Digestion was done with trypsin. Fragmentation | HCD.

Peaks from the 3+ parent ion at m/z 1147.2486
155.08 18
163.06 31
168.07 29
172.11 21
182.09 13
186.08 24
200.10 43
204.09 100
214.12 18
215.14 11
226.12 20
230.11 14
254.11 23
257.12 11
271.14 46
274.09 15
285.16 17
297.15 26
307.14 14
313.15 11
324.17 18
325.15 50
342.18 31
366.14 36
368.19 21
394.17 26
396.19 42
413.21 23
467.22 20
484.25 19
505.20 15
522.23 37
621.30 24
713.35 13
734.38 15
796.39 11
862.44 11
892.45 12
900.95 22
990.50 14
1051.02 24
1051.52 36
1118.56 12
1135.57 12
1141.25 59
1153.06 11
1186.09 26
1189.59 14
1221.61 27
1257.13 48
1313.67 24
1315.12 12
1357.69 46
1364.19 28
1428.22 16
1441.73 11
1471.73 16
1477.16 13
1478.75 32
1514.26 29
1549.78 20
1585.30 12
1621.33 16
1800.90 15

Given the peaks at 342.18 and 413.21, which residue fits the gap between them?
Observed difference: 71.03. Matching residue: alanine (A). Residue mass: 71.04.

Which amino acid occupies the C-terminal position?
K = lysine.

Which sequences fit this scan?
QAAAAATQTIAASQNAAVSNKNPAAQQQLVQSC[+57.0215]K [very high]

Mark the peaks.
* 307.14 = y2
* 394.17 = y3
* 522.23 = y4
* 621.30 = y5
* 734.38 = y6
* 862.44 = y7
* 990.50 = y8
* 1118.56 = y9
* 1189.59 = y10
* 1357.69 = y12
* 1471.73 = y13
* 1800.90 = y16
* 900.95 = y16++
* 1186.09 = y22++
* 1221.61 = y23++
* 1257.13 = y24++
* 1313.67 = y25++
* 1364.19 = y26++
* 1428.22 = y27++
* 1478.75 = y28++
* 1514.26 = y29++
* 1549.78 = y30++
* 1585.30 = y31++
* 200.10 = b2
* 271.14 = b3
* 342.18 = b4
* 413.21 = b5
* 484.25 = b6
* 713.35 = b8
* 505.20 = y4-NH3
* 892.45 = y16-NH3++
* 182.09 = b2-H2O
* 254.11 = b3-NH3
* 324.17 = b4-H2O
* 325.15 = b4-NH3
* 396.19 = b5-NH3
* 467.22 = b6-NH3
* 796.39 = b9-H2O
* 172.11 = a2
* 1141.25 = prec-H2O+++
* 214.12 = int AAA
* 215.14 = int TI
* 230.11 = int TQ
* 257.12 = int QQ
* 285.16 = int AAAA
* 368.19 = int PAAQ